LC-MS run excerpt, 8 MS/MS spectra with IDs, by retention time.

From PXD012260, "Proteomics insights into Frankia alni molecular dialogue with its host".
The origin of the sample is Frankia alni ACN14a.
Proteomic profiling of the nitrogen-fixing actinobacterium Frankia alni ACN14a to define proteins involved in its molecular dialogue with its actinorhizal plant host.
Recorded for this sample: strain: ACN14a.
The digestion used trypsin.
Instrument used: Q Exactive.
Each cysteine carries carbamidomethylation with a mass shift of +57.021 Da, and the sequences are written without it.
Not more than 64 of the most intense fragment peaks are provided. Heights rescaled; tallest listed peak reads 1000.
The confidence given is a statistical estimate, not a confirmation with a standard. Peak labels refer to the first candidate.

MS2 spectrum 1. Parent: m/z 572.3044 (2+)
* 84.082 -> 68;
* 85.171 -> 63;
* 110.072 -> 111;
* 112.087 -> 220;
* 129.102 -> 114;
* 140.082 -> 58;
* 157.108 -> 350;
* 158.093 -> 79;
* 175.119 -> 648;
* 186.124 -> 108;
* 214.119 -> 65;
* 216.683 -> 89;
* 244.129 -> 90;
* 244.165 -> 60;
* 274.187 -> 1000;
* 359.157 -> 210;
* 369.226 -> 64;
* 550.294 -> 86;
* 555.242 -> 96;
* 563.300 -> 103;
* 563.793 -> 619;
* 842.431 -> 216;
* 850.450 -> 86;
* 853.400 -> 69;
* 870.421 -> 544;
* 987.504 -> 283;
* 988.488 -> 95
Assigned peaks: y1 +R 175.12; y2 +V 274.19; y7 850.45; y8 +H 987.50; b7 870.42; y1-18 157.11; y1-17 158.09; y4-17(2+) 244.13; b7-17 853.40; a7 842.43; p-18(2+) 563.30; p-17(2+) 563.79; immonium H 110.07; immonium R-17 112.09
Rank 1: RHAQFTEVR, secure, 99%
Modified residues: none; Molecular formula: C49H78N18O14; Calculated mass: 1142.5945 Da; Mass error: -0.2 ppm; Bond coverage: 4 of 8; Precursor neutral mass: 1142.594 Da

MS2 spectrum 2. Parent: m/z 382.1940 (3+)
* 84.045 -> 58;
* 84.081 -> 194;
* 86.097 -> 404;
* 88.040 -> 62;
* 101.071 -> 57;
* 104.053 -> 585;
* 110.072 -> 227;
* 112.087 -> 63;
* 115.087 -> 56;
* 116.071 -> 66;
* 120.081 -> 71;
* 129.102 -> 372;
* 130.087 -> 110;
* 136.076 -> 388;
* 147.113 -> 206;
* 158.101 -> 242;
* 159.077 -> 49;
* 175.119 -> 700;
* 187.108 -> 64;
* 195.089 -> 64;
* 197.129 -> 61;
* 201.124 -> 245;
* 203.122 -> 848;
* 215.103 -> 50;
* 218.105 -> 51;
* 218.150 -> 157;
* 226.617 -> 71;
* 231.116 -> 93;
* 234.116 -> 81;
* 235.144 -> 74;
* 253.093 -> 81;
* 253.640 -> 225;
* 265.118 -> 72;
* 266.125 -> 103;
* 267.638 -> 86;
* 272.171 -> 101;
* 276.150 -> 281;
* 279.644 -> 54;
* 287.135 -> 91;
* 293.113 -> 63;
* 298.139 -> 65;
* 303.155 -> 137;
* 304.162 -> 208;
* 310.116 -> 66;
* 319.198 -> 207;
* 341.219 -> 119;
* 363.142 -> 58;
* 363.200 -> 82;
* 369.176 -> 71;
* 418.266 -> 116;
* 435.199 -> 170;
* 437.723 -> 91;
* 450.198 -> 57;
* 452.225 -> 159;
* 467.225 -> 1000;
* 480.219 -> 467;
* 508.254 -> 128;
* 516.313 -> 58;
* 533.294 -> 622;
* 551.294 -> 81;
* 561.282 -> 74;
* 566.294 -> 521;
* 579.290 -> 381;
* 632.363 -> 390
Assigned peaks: y1 +R 175.12; y2 +E 304.16; y3 +Y 467.23; y3(2+) 234.12; y4 +V 566.29; b3 +AGH 266.13; b5 +DV 480.22; b6 +V 579.29; y2-17 287.14; y3-17 450.20; b4-18 363.14; b6-18 561.28; a2 101.07; a5 452.23; a6 551.29; int. GHD 310.12; immonium E-18 84.05; immonium D 88.04; immonium H 110.07; immonium R-17 112.09; immonium Y 136.08
Rank 1: AGHDVVVYER, probable, 90%
Modified residues: none; Molecular formula: C50H77N15O16; Calculated mass: 1143.5673 Da; Mass error: -6.2 ppm; Bond coverage: 6 of 9; Precursor neutral mass: 1143.560 Da

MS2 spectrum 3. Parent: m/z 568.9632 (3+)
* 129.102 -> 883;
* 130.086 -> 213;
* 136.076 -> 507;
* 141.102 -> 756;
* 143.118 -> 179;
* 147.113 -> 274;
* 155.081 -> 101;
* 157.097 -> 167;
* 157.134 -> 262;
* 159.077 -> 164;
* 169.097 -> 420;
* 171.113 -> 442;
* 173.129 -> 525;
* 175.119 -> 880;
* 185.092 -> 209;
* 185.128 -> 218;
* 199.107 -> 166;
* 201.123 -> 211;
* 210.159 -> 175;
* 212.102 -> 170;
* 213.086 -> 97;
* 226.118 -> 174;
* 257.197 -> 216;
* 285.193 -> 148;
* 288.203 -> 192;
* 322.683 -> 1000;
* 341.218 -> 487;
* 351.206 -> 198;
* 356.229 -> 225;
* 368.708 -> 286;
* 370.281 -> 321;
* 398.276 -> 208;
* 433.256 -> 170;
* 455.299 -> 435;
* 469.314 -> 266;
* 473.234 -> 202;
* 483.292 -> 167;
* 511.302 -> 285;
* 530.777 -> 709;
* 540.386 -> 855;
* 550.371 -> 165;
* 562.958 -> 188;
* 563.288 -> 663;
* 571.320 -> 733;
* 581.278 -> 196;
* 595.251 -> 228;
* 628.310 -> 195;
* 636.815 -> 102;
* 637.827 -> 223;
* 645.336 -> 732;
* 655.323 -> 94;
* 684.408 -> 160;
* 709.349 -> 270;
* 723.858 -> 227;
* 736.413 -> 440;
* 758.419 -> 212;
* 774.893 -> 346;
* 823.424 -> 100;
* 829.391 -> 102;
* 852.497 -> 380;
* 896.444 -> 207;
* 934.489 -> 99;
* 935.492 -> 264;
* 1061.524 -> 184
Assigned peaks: y1 +R 175.12; y5(2+) 322.68; y9(2+) 530.78; y11(2+) +PD 636.82; y13(2+) +YL 774.89; b3 +RYL 433.26; b5 +PD 645.34; b6 +L 758.42; b9 +TSD 1061.52; y7-17 829.39; b5-17 628.31; p-18(3+) 562.96; p-17(3+) 563.29; immonium Y 136.08
Rank 1: RYLPDLTSDNAQRR, probable, 90%
Modified residues: none; Molecular formula: C71H117N25O24; Calculated mass: 1703.8703 Da; Mass error: -1.5 ppm; Bond coverage: 6 of 13; Precursor neutral mass: 1703.868 Da

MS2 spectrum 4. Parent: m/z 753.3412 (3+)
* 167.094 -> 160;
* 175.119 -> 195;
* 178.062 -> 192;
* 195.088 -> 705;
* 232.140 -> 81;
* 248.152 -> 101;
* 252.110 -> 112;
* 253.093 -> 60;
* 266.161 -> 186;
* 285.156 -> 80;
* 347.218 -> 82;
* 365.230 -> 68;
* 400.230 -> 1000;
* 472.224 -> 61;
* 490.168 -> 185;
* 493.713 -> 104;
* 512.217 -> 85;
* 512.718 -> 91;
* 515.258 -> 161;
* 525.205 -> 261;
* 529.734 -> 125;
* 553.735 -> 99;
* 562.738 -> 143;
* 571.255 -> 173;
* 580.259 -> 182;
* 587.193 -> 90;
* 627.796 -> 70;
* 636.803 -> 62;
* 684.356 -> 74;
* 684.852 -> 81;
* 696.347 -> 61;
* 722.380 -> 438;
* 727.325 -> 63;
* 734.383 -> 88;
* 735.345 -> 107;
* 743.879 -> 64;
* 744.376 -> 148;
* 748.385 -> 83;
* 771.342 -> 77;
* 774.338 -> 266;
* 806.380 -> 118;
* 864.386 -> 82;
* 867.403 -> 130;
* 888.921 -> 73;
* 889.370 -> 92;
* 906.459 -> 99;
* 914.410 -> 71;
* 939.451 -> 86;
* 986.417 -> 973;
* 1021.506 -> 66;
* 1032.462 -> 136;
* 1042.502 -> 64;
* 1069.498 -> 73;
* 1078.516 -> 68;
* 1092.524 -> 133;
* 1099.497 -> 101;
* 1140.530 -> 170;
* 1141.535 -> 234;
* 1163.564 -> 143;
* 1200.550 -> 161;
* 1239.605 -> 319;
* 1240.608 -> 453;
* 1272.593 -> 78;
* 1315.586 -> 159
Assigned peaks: y1 +R 175.12; y2 +G 232.14; y4 +PA 400.23; y5 +D 515.26; y8 +GSD 774.34; y9 +D 889.37; y10 +P 986.42; y10(2+) 493.71; y11 +L 1099.50; y12 +T 1200.55; y13 +D 1315.59; y17(2+) 867.40; y21(2+) 1032.46; b2 +GH 195.09; b3 +G 252.11; b6 +SAD 525.21; b8 +PI 735.35; b9 +A 806.38; b10(2+) +H 472.22; b11(2+) +D 529.73; b12(2+) +T 580.26; b13 +L 1272.59; b13(2+) 636.80; b16(2+) +PDG 771.34; b12-18(2+) 571.26; b13-18(2+) 627.80; a2 167.09; int. HD 253.09; int. PDGSDD 587.19
Rank 1: GHGSADPIAHDTLPDGSDDPAGR, secure, 99%
Modified residues: none; Molecular formula: C92H140N30O37; Calculated mass: 2256.9996 Da; Mass error: +1.0 ppm; Bond coverage: 16 of 22; Precursor neutral mass: 2257.002 Da

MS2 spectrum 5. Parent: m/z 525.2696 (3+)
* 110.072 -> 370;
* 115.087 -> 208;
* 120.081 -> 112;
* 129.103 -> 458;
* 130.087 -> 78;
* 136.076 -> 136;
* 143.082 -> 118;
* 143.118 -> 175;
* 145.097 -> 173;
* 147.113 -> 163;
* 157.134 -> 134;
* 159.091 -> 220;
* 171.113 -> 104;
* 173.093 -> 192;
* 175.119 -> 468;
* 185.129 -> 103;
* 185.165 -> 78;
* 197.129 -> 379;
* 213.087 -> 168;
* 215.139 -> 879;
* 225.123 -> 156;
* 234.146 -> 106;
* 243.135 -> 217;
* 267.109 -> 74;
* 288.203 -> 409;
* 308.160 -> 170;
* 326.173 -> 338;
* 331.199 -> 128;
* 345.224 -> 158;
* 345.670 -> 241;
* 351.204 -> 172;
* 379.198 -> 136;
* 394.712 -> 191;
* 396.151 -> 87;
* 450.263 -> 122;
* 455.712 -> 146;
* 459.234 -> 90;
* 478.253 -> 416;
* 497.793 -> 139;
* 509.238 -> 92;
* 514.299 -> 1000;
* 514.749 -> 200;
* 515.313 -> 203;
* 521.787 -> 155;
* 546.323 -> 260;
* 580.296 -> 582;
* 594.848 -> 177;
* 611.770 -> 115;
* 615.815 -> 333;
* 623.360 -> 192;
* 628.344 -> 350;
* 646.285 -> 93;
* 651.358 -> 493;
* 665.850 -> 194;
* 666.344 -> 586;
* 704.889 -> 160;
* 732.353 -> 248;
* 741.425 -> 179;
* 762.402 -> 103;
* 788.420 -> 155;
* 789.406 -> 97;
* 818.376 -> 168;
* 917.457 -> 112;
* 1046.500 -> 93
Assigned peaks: y1 +R 175.12; y2 +L 288.20; y4 +PE 514.30; y5 +H 651.36; y6 +H 788.42; y6(2+) 394.71; y7 +E 917.46; y7(2+) 459.23; y8 +E 1046.50; y9(2+) +L 580.30; y10(2+) +A 615.82; y11(2+) +T 666.34; b2 +EL 243.14; y8-18(2+) 514.75; b2-18 225.12; b3-18 326.17; a2 215.14; int. TA-28 145.10; int. AL-28 157.13; int. TA 173.09; int. AL 185.13; int. EH 267.11; int. EEH 396.15; int. LEEH 509.24; immonium H 110.07
Rank 1: ELTALEEHHPELR, secure, 99%
Modified residues: none; Molecular formula: C68H108N20O23; Calculated mass: 1572.7896 Da; Mass error: -1.7 ppm; Bond coverage: 10 of 12; Precursor neutral mass: 1572.787 Da

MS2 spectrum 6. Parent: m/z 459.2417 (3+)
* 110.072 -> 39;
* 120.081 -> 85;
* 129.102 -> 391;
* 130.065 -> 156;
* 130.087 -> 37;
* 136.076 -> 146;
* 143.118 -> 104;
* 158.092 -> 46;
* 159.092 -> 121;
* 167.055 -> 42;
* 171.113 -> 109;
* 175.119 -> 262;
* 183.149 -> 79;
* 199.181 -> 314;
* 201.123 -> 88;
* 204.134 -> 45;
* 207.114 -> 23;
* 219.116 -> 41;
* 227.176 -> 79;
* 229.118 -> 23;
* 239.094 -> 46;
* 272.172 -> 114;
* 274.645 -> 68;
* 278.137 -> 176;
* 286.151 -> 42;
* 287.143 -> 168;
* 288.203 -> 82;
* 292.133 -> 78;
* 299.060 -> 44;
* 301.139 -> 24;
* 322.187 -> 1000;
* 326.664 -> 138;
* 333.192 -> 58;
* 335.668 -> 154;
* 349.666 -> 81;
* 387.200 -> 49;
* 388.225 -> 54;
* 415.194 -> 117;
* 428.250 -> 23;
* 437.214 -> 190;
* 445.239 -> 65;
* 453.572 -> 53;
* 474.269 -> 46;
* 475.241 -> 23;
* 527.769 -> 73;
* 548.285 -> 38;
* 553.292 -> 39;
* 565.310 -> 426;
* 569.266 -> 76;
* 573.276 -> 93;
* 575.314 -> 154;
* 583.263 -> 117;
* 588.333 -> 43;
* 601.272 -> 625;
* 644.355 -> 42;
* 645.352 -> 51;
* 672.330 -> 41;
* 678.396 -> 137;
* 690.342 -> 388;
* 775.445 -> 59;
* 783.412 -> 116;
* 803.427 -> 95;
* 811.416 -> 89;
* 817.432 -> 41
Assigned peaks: y1 +R 175.12; y2 +F 322.19; y3 +D 437.21; y4 +K 565.31; y5 +I 678.40; y6 +P 775.45; y6(2+) 388.23; b2 +ER 286.15; b3 +E 415.19; b4 +W 601.27; b4(2+) 301.14; b5(2+) +P 349.67; b6 +I 811.42; b8(2+) +KD 527.77; y1-17 158.09; y4-17 548.29; y4-17(2+) 274.65; b4-18 583.26; b4-18(2+) 292.13; a3 387.20; a4 573.28; a6 783.41; immonium F 120.08; immonium W 159.09
Rank 1: EREWPIKDFR, secure, 99%
Modified residues: none; Molecular formula: C63H94N18O17; Calculated mass: 1374.7044 Da; Mass error: -0.8 ppm; Bond coverage: 8 of 9; Precursor neutral mass: 1374.703 Da

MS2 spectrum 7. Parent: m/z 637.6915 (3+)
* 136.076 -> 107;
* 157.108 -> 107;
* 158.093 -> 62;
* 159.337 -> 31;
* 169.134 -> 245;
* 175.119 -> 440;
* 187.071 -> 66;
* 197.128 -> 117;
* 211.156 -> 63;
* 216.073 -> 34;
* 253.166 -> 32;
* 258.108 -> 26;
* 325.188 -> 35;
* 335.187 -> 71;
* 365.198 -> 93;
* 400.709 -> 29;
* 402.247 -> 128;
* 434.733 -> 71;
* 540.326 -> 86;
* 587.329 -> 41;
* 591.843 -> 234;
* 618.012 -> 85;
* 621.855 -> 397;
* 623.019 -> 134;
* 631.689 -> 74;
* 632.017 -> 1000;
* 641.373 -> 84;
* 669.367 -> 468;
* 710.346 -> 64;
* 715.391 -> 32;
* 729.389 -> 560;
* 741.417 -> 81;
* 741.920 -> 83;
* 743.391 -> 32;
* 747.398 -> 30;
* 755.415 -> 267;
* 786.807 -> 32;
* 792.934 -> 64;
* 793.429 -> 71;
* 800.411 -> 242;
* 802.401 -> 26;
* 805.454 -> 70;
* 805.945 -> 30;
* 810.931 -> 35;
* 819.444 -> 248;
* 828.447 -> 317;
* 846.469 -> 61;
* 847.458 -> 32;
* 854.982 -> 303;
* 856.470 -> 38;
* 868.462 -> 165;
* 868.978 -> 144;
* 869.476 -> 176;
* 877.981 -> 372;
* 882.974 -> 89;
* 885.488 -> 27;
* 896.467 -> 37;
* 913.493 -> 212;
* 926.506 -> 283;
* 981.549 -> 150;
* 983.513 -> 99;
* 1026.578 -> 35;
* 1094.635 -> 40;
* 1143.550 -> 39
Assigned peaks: y1 +R 175.12; y3 +QV 402.25; y6 +PTE 729.39; y6(2+) 365.20; y7 +R 885.49; y10(2+) +MLI 621.86; y12(2+) +NE 743.39; y13(2+) +V 792.93; y14(2+) +A 828.45; y15(2+) +V 877.98; b5 540.33; b6 +E 669.37; b6(2+) 335.19; b7 +M 800.41; b7(2+) 400.71; b8 +L 913.49; b9 +I 1026.58; b10(2+) +R 591.84; b13(2+) +PTE 755.42; b14(2+) +Q 819.44; b15(2+) +V 868.98; y1-18 157.11; y1-17 158.09; y7-17 868.46; y7-17(2+) 434.73; y8-17 981.55; y9-17 1094.64; y15-17(2+) 869.48; b8-17 896.47; b14-17(2+) 810.93; a6 641.37; p-18(3+) 631.69; p-17(3+) 632.02; int. EQ 258.11; y13(2+) 13C 793.43
Rank 1: RVAVNEMLIRPTEQVR, secure, 99%
Modified residues: none; Molecular formula: C81H143N27O24S; Calculated mass: 1910.0520 Da; Mass error: +0.4 ppm; Bond coverage: 13 of 15; Precursor neutral mass: 1910.053 Da

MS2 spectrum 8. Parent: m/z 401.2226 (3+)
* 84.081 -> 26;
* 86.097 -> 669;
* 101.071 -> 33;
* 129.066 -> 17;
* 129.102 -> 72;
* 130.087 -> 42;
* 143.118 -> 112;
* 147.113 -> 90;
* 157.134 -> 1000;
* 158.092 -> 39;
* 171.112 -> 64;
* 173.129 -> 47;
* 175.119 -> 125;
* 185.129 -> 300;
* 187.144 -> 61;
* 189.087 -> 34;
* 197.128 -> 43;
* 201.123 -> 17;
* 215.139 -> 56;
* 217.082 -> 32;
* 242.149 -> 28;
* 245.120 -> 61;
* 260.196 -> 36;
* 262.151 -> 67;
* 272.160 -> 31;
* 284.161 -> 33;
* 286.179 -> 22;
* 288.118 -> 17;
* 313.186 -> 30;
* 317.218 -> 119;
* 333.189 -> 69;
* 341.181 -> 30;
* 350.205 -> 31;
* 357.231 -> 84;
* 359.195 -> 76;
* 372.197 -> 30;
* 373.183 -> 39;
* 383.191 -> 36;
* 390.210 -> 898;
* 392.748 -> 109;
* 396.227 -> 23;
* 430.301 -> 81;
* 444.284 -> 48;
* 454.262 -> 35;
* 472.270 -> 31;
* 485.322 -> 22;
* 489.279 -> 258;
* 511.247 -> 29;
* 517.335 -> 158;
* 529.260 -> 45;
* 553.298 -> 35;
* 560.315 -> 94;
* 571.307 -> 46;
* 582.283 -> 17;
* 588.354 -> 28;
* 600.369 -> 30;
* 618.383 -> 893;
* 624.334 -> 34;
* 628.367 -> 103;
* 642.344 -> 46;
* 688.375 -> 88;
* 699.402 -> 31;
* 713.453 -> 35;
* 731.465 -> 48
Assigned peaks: y1 +R 175.12; y2 +S 262.15; y3 +A 333.19; y4 +G 390.21; y5 +V 489.28; y6 +A 560.32; y8 +GA 688.38; b2 +LA 185.13; b6 571.31; b7 +A 642.34; y1-17 158.09; y4-18 372.20; y4-17 373.18; b4-18 383.19; b6-18 553.30; b7-18 624.33; a2 157.13; a3 272.16; int. GA-28 101.07; int. GA 129.07; int. LG-28 143.12; int. LG 171.11; int. TL-28 187.14; int. DT-28 189.09; int. TL-18 197.13; int. TL 215.14; int. DT 217.08; int. LGA 242.15; int. ADT 288.12; int. LGAA 313.19; immonium L/I 86.10
Rank 1: LADTLGAAVGASR, secure, 99%
Modified residues: none; Molecular formula: C50H88N16O18; Calculated mass: 1200.6463 Da; Mass error: -0.2 ppm; Bond coverage: 9 of 12; Precursor neutral mass: 1200.646 Da
Likely also present: ALTSLGLK, charge 2, m/z 401.76; its peaks: y1 147.11; y2 260.20; y3 317.22; y4 430.30; y5 517.34; y6 618.38; y7 731.47